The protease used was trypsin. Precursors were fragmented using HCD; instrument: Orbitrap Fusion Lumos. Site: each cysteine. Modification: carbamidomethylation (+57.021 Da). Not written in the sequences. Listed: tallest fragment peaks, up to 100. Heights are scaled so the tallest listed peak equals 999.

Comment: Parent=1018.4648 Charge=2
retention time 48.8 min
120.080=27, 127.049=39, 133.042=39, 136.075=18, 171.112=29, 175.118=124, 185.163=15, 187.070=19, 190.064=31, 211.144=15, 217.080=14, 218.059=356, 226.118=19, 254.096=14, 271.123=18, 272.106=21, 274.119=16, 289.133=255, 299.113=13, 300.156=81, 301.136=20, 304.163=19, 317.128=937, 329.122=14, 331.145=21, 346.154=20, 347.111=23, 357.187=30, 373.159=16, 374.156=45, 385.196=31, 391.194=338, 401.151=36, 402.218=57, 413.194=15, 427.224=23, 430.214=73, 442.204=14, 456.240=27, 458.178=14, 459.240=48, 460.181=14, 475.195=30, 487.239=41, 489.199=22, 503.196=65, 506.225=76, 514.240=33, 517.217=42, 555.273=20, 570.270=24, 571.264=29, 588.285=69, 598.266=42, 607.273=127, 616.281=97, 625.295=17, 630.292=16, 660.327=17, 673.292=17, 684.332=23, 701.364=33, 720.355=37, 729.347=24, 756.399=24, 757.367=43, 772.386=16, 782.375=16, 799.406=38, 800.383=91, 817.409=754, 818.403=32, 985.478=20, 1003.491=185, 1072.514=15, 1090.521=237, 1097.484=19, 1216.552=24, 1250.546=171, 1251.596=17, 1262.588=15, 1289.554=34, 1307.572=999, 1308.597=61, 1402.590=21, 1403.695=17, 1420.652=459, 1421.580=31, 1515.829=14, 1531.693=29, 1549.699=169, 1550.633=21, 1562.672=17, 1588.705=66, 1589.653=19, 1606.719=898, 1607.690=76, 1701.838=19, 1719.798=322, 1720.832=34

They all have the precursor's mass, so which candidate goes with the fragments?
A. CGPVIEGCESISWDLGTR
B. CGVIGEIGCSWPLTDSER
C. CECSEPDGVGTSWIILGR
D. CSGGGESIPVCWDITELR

Answer: B (CGVIGEIGCSWPLTDSER).

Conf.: 99%
Identified fragments: 1307.57 (y11), 317.13 (b3), 1606.72 (y14), 817.41 (y7), 1420.65 (y12), 218.06 (b2), 391.19 (y3), 1719.80 (y15), 289.13 (a3), 1090.52 (y9), 1003.49 (y8), 1250.55 (y10), 1549.70 (y13), 607.27 (y5), 175.12 (y1), 616.28 (b6), 800.38 (y7-NH3), 300.16 (IGE internal), 506.23 (y4), 430.21 (b4), 588.29 (a6), 1588.71 (y14-H2O), 402.22 (a4), 459.24 (a5), 598.27 (b6-H2O), 487.24 (b5), 133.04 (a1), 799.41 (y7-H2O), 720.36 (y6), 1289.55 (y11-H2O), 701.36 (a7), 190.06 (a2), 171.11 (IG internal), 1531.69 (y13-H2O), 729.35 (b7), 489.20 (y4-NH3), 331.15 (IGC internal), 985.48 (y8-H2O), 304.16 (y2), 274.12 (SW internal), 211.14 (PL internal), 1072.51 (y9-H2O), 299.11 (b3-H2O)